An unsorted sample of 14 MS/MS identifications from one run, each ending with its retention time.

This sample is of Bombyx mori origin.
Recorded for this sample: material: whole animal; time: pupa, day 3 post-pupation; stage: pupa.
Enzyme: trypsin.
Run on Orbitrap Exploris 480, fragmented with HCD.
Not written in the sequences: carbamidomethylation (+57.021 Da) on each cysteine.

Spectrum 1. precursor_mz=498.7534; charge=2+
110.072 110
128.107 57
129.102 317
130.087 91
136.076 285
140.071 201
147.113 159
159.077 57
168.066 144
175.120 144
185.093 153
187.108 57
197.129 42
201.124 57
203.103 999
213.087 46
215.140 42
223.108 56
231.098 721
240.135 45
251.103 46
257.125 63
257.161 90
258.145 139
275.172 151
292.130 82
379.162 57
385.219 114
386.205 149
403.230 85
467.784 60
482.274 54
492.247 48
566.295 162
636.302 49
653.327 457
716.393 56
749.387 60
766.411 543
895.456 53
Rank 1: TELSYQQK
Estimated probability: 99%
Peak labels: y(1)-H2O+ at 129.10, y(1)-NH3+ at 130.09, imm(Y) at 136.08, y(1)+ at 147.11, int. LS at 201.12, a(2)+ at 203.10, b(2)-H2O+ at 213.09, int. SY-CO at 223.11, b(2)+ at 231.10, int. SY at 251.10, int. QQ at 257.13, y(2)-H2O+ at 257.16, y(2)-NH3+ at 258.15, y(2)+ at 275.17, int. YQ at 292.13, int. SYQ at 379.16, y(3)-H2O+ at 385.22, y(3)-NH3+ at 386.21, y(3)+ at 403.23, int. LSYQ at 492.25, y(4)+ at 566.30, y(5)-NH3+ at 636.30, y(5)+ at 653.33, y(6)-NH3+ at 749.39, y(6)+ at 766.41, y(7)+ at 895.46
Retention time: 32.8 min

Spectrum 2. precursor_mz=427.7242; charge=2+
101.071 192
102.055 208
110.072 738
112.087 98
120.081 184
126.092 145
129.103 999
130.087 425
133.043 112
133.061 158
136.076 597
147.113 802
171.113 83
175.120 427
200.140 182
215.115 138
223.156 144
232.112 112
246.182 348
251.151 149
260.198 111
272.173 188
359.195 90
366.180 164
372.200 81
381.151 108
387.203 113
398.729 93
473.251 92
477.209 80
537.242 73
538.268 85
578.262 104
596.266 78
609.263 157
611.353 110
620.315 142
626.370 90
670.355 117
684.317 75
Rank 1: DQHLDVK
Estimated probability: 98%
Peak labels: imm(Q) at 101.07, imm(H) at 110.07, y(1)-H2O+ at 129.10, y(1)-NH3+ at 130.09, y(1)+ at 147.11, y(2)+ at 246.18, int. HLD at 366.18, b(3)+ at 381.15, b(4)-NH3+ at 477.21, b(5)+ at 609.26, y(5)+ at 611.35
Retention time: 26.2 min

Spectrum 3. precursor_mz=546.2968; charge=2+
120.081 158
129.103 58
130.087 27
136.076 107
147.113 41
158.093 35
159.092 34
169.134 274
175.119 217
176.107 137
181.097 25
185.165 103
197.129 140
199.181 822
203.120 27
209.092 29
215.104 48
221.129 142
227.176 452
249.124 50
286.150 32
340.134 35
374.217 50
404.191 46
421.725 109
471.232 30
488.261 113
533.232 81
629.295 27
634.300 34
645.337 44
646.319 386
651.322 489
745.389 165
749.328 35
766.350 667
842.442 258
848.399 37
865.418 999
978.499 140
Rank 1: LLVDYNAQR
Estimated probability: 99%
Peak labels: imm(Y) at 136.08, y(1)-NH3+ at 158.09, y(1)+ at 175.12, a(2)+ at 199.18, int. VD at 215.10, b(2)+ at 227.18, y(2)-NH3+ at 286.15, y(3)+ at 374.22, y(4)-NH3+ at 471.23, y(4)+ at 488.26, y(5)-NH3+ at 634.30, y(5)+ at 651.32, y(6)-NH3+ at 749.33, y(6)+ at 766.35, y(7)-NH3+ at 848.40, y(7)+ at 865.42, y(8)+ at 978.50
Retention time: 56.9 min

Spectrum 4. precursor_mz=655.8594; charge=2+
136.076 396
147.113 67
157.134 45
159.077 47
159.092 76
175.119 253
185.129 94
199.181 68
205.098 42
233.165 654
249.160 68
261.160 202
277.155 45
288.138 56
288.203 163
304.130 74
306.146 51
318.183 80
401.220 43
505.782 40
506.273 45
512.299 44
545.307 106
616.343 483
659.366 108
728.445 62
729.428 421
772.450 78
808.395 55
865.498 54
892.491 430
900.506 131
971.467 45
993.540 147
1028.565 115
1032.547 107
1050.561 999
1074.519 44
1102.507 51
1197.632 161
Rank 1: LFGTYIAQEIR
Estimated probability: 99%
Peak labels: imm(Y) at 136.08, int. IA-CO at 157.13, int. GT at 159.08, y(1)+ at 175.12, int. IA at 185.13, int. FG at 205.10, a(2)+ at 233.17, int. YI-CO at 249.16, b(2)+ at 261.16, int. YI at 277.16, int. FGT-H2O at 288.14, y(2)+ at 288.20, int. FGT at 306.15, b(3)+ at 318.18, b(4)-H2O+ at 401.22, y(4)+ at 545.31, y(5)+ at 616.34, y(6)+ at 729.43, y(7)+ at 892.49, y(8)+ at 993.54, y(9)-H2O+ at 1032.55, y(9)+ at 1050.56, y(10)+ at 1197.63
Retention time: 90.5 min

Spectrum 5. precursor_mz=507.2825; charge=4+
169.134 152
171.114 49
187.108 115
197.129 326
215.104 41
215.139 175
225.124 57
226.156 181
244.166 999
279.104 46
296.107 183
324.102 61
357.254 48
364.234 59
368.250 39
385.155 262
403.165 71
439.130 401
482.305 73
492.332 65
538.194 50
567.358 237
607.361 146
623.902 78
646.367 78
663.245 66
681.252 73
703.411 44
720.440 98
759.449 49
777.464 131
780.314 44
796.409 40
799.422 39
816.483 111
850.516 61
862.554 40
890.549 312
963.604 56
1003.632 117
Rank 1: EICYDVLGLLDKHLIPK
Estimated probability: 99%
Peak labels: int. LG at 171.11, int. DV-CO at 187.11, int. DV at 215.10, a(2)+ at 215.14, b(2)-H2O+ at 225.12, y(2)-H2O+ at 226.16, y(2)+ at 244.17, int. CY-CO at 296.11, int. CY at 324.10, y(3)+ at 357.25, int. HLI at 364.23, y(6)++ at 368.25, b(3)-H2O+ at 385.16, b(3)+ at 403.17, int. CYD at 439.13, y(8)++ at 482.31, int. KHLI at 492.33, y(10)++ at 567.36, y(11)++ at 623.90, b(5)-H2O+ at 663.25, b(5)+ at 681.25, y(7)+ at 850.52, y(8)+ at 963.60
Retention time: 108.9 min

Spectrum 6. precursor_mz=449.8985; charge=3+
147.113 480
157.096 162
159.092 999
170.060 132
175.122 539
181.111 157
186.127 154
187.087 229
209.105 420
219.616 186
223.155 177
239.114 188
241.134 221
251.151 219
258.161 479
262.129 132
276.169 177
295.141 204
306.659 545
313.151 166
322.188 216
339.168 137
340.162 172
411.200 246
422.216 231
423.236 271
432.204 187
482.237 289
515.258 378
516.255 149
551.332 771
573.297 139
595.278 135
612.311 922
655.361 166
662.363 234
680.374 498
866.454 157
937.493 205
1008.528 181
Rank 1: TTHAAWETFRK
Estimated probability: 99%
Peak labels: y(1)+ at 147.11, imm(W) at 159.09, y(4)++ at 276.17, b(3)+ at 340.16, b(4)+ at 411.20, b(5)+ at 482.24, y(4)+ at 551.33, y(9)++ at 573.30, y(5)-H2O+ at 662.36, y(5)+ at 680.37, y(6)+ at 866.45, y(7)+ at 937.49, y(8)+ at 1008.53
Retention time: 41.3 min

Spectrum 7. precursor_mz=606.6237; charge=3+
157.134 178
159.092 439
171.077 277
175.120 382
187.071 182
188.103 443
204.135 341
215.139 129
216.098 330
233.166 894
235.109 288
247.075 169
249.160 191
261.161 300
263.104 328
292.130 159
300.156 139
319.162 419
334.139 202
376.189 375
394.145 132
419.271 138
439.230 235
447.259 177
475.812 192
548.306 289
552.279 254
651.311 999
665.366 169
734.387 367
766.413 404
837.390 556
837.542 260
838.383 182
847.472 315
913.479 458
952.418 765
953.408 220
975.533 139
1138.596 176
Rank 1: NTMDFAYQLWTKDGK
Estimated probability: 99%
Peak labels: imm(W) at 159.09, a(2)+ at 188.10, y(2)+ at 204.14, b(2)+ at 216.10, y(3)+ at 319.16, int. DFA at 334.14, int. MDF at 394.15, y(4)+ at 447.26, y(5)+ at 548.31, y(6)+ at 734.39, y(7)+ at 847.47, y(8)+ at 975.53, y(9)+ at 1138.60
Looks chimeric with: FLDWPDYTR, charge 2, m/z 606.79; its peaks: y(1)+ at 175.12, b(2)+ at 261.16, b(3)+ at 376.19, y(3)+ at 439.23, y(5)+ at 651.31, y(6)+ at 837.39, y(7)+ at 952.42
Retention time: 93.1 min

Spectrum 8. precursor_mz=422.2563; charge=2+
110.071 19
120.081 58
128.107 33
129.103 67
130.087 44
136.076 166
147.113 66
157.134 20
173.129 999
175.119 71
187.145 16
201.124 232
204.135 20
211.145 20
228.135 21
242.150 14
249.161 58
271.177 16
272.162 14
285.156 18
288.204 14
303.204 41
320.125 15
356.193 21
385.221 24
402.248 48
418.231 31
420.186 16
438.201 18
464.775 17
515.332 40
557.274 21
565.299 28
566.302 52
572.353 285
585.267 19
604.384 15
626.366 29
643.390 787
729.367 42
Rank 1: SLAGLNLR
Estimated probability: 99%
Peak labels: a(2)+ at 173.13, y(1)+ at 175.12, b(2)+ at 201.12, int. LN at 228.14, int. LAG at 242.15, y(2)-NH3+ at 271.18, b(3)+ at 272.16, int. GLN at 285.16, y(2)+ at 288.20, int. AGLN at 356.19, y(3)-NH3+ at 385.22, y(3)+ at 402.25, y(4)+ at 515.33, y(5)+ at 572.35, y(6)-NH3+ at 626.37, y(6)+ at 643.39
Retention time: 64.9 min

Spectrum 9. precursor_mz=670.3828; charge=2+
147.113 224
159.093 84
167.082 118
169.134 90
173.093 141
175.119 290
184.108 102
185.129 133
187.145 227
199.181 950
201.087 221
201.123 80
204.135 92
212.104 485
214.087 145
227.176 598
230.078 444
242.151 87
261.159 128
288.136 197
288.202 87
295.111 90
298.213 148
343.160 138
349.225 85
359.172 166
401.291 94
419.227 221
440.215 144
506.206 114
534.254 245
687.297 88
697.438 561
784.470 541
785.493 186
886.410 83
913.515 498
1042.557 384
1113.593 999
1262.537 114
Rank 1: LLAEESPQALLR
Estimated probability: 99%
Peak labels: int. AE-CO at 173.09, y(1)+ at 175.12, int. LA at 185.13, a(2)+ at 199.18, int. AE at 201.09, b(2)+ at 227.18, y(2)+ at 288.20, b(3)+ at 298.21, y(6)++ at 349.23, y(3)+ at 401.29, y(6)+ at 697.44, y(7)+ at 784.47, y(8)+ at 913.52, y(9)+ at 1042.56, y(10)+ at 1113.59
Retention time: 83.8 min

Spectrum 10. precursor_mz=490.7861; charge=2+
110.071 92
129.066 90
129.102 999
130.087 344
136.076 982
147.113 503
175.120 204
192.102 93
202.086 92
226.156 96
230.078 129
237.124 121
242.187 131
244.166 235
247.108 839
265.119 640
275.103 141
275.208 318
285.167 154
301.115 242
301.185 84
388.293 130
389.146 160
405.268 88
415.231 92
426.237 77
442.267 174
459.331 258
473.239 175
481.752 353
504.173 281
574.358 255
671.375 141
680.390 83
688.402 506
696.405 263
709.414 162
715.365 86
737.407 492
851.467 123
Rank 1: GARPAIGGGPK
Estimated probability: 99%
Peak labels: b(2)+ at 129.07, y(1)-H2O+ at 129.10, y(1)-NH3+ at 130.09, y(1)+ at 147.11, y(2)-H2O+ at 226.16, y(2)+ at 244.17, b(3)+ at 285.17, y(3)+ at 301.19, y(5)+ at 415.23, b(8)+ at 680.39, y(8)+ at 696.41, a(9)+ at 709.41, b(9)+ at 737.41
Retention time: 25.8 min

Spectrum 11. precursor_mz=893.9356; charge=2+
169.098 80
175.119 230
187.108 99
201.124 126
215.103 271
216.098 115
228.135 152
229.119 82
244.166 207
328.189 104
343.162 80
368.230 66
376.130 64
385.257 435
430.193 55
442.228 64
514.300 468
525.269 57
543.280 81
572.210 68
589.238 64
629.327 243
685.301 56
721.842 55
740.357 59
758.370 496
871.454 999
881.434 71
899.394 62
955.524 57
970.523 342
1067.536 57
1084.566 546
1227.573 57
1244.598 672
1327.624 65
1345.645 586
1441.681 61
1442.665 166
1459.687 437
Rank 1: VDINTCNVLEDEPLR
Estimated probability: 99%
Peak labels: y(1)+ at 175.12, a(2)+ at 187.11, int. DI-CO at 201.12, b(2)+ at 215.10, int. NT at 216.10, int. IN at 228.14, int. DI at 229.12, b(3)+ at 328.19, int. DIN at 343.16, y(3)-NH3+ at 368.23, int. NTC at 376.13, y(3)+ at 385.26, b(4)+ at 442.23, y(4)+ at 514.30, b(5)-H2O+ at 525.27, b(5)+ at 543.28, y(5)+ at 629.33, b(6)-H2O+ at 685.30, y(6)-H2O+ at 740.36, y(6)+ at 758.37, y(7)+ at 871.45, b(8)-NH3+ at 899.39, y(8)+ at 970.52, y(9)-NH3+ at 1067.54, y(9)+ at 1084.57, y(10)-NH3+ at 1227.57, y(10)+ at 1244.60, y(11)-H2O+ at 1327.62, y(11)+ at 1345.65, y(12)-H2O+ at 1441.68, y(12)-NH3+ at 1442.67, y(12)+ at 1459.69
Retention time: 88.2 min

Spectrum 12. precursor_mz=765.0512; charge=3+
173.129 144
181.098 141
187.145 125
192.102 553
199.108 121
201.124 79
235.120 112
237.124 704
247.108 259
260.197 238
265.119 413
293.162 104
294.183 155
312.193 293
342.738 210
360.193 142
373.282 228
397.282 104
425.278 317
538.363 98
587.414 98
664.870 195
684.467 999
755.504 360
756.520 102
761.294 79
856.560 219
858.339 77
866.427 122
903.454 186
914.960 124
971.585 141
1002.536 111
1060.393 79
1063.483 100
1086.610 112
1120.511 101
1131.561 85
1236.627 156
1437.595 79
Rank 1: YTISPHGSGYGSDDTAPTIIIK
Estimated probability: 99%
Peak labels: int. IS-CO at 173.13, int. PT-H2O at 181.10, y(3)++ at 187.15, int. PT at 199.11, int. IS at 201.12, int. PH at 235.12, a(2)+ at 237.12, b(2)-H2O+ at 247.11, y(2)+ at 260.20, b(2)+ at 265.12, int. PTI-H2O at 294.18, int. PTI at 312.19, y(6)++ at 342.74, b(3)-H2O+ at 360.19, y(3)+ at 373.28, int. PTII at 425.28, int. PTIII at 538.36, y(5)+ at 587.41, y(6)+ at 684.47, y(7)+ at 755.50, y(8)+ at 856.56, y(17)++ at 866.43, y(18)++ at 914.96, y(9)+ at 971.59, b(10)+ at 1063.48, y(10)+ at 1086.61, b(11)+ at 1120.51, b(14)+ at 1437.60
Retention time: 77.5 min

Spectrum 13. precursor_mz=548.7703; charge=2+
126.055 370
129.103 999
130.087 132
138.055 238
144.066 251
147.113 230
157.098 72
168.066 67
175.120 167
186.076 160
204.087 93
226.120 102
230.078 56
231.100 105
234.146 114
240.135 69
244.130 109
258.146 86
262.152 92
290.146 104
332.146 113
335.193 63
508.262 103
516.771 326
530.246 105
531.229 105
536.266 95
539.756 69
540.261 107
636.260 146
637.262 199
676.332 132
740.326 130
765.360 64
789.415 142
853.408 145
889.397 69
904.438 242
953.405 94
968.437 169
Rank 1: KDLGM[Oxidation]SNTSK
Estimated probability: 99%
Peak labels: y(1)-H2O+ at 129.10, y(1)-NH3+ at 130.09, y(1)+ at 147.11, b(2)-H2O+ at 226.12, y(2)+ at 234.15, b(2)+ at 244.13, y(3)+ at 335.19, precursor-CH4SO++ at 516.77, y(5)+ at 536.27, precursor-NH3++ at 540.26, y(7)-CH4SO+ at 676.33, y(7)+ at 740.33, y(8)-CH4SO+ at 789.42, y(8)+ at 853.41, y(9)-CH4SO+ at 904.44, y(9)+ at 968.44
Retention time: 14.3 min

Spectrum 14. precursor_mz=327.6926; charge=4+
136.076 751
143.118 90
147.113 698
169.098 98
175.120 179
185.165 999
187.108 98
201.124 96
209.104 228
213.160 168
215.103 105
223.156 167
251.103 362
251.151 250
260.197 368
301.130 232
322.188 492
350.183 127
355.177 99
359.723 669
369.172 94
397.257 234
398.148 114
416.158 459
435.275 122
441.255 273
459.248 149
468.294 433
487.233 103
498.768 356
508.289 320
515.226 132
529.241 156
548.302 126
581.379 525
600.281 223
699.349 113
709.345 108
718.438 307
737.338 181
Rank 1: VLVDYHIAHLK
Estimated probability: 99%
Peak labels: imm(Y) at 136.08, y(1)+ at 147.11, a(2)+ at 185.17, int. VD-CO at 187.11, int. AH at 209.10, b(2)+ at 213.16, int. VD at 215.10, int. HI-CO at 223.16, int. HI at 251.15, y(2)+ at 260.20, int. YH at 301.13, int. HIA at 322.19, y(6)++ at 359.72, y(3)+ at 397.26, int. DYH at 416.16, int. IAHL at 435.28, y(7)++ at 441.26, int. HIAH at 459.25, y(4)+ at 468.29, y(8)++ at 498.77, int. VDYH at 515.23, int. DYHI at 529.24, y(9)++ at 548.30, y(5)+ at 581.38, y(6)+ at 718.44
Retention time: 60.8 min